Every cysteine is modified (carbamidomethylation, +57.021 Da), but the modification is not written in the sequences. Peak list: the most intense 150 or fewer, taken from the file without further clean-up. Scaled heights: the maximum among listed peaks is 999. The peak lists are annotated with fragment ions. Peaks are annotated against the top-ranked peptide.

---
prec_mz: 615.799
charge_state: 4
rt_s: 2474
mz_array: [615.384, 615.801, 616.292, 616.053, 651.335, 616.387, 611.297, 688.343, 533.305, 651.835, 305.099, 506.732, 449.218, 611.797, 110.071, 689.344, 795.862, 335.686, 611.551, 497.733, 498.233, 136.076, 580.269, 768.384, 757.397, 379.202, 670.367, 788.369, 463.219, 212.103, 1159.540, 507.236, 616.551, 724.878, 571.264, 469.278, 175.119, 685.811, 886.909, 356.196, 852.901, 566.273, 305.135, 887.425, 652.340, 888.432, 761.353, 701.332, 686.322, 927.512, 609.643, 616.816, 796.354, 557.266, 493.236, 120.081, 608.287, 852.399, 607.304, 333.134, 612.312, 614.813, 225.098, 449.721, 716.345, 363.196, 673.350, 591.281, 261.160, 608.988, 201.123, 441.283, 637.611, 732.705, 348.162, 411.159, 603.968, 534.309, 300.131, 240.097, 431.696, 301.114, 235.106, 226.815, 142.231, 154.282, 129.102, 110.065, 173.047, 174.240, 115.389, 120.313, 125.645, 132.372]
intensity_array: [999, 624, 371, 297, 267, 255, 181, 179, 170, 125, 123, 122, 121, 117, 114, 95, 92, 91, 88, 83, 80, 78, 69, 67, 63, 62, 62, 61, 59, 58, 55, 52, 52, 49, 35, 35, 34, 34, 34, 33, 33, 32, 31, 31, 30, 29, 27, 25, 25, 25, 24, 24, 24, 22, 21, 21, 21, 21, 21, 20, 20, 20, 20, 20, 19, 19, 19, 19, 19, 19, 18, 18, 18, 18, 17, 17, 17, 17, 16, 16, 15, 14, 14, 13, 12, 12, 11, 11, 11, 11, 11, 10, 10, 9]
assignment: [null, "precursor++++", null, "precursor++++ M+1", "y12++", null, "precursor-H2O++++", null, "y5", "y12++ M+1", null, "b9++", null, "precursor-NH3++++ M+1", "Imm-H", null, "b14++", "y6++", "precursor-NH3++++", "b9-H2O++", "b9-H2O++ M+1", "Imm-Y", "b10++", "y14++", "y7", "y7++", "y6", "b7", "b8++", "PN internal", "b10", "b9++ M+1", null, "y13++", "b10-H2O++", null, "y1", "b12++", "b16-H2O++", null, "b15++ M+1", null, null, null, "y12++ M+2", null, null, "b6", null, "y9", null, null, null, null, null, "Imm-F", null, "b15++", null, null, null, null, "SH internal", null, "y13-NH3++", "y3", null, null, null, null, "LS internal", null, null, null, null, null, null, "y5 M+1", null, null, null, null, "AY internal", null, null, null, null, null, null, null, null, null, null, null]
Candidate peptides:
#1 [-17.0265]-QAYRAQSHSFPNYGLSHGLTSR (prob. 0.99)
Modifications: cyclisation to pyroglutamate on the N-terminus; Formula: C108H158N34O33; Calculated mass: 2459.1731 Da; Intensity explained: 54%; Cleavages seen: 13 of 21; Precursor neutral mass: 2459.167 Da

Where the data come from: Sample organism: Homo sapiens. Protein cleavage by trypsin. Ions fragmented via HCD.